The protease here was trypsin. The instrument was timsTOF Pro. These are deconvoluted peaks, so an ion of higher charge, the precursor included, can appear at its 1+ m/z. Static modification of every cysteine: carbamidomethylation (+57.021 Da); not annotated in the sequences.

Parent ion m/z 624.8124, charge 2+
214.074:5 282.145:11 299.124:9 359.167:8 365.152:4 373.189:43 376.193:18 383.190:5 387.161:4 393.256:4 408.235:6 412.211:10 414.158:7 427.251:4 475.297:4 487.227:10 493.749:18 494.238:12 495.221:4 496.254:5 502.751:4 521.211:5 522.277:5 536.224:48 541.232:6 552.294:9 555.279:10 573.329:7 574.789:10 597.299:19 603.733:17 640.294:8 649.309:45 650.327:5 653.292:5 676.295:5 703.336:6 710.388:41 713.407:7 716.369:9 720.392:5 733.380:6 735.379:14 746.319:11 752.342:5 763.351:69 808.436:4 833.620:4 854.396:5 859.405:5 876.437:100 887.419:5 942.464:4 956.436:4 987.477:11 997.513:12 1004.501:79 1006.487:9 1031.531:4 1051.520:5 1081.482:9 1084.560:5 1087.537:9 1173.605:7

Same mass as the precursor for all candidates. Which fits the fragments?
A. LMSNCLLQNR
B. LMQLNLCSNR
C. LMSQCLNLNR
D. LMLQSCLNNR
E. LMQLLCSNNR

Answer: B
Matches among the b and y ions: 2 for A, 9 for B, 2 for C, 3 for D and 5 for E.

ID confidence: 99%
Peak identities:
y7: 876.437
y8: 1004.501
y6: 763.351
y4: 536.224
y5: 649.309
b3: 373.189
y3: 376.193
y8-H2O^2: 493.749
y8-NH3^2: 494.238
y8-NH3: 987.477
y6-NH3: 746.319
y3-NH3: 359.167
b6: 713.407
y7-NH3: 859.405
y8^2: 502.751
b8-H2O: 942.464